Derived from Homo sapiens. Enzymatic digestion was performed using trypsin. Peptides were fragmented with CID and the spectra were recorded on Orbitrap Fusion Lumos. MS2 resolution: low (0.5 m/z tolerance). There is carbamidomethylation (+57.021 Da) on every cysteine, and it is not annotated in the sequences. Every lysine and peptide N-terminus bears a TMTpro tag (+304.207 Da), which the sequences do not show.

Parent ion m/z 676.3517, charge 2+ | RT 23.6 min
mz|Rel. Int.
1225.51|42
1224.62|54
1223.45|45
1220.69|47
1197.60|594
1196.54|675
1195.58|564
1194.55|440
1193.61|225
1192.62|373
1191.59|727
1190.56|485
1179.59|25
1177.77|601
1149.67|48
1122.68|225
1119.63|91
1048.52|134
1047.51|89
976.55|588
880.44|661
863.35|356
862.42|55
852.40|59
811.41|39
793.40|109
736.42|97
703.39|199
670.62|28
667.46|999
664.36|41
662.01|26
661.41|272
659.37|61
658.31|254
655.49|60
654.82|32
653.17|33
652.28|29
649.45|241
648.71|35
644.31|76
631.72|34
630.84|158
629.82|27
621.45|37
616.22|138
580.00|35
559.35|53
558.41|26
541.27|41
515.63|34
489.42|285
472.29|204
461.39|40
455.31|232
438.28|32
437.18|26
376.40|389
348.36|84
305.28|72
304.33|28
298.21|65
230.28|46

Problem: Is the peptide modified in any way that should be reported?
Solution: No, none.

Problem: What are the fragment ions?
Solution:
- prec-H2O^2, 667.46
- b6, 880.44
- b9, 1177.77
- y9, 976.55
- b1, 376.40
- y8, 863.35
- b2, 489.42
- b3, 649.45
- y4-NH3, 455.31
- y4, 472.29
- y7, 703.39
- y6, 616.22
- b8, 1048.52
- b5, 793.40
- b4, 736.42
- a1, 348.36
- a6, 852.40
- b6-H2O, 862.42
- y5, 559.35
- a9, 1149.67
- y5-H2O, 541.27
- a2, 461.39
- a3, 621.45
- y2, 304.33

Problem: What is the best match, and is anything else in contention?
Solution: ALCSGSPAER [almost certain, 99%]

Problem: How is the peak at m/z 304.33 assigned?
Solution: The peak at m/z 304.33 comes from y2, that is, the last 2 residues (ER), charge 1+.

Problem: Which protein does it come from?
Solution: Thymidine phosphorylase (TYMP, P19971), residues 359 to 368.

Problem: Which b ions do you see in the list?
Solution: b1, b2, b3, b4, b5, b6, b8 and b9.

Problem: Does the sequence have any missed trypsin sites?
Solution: No missed sites.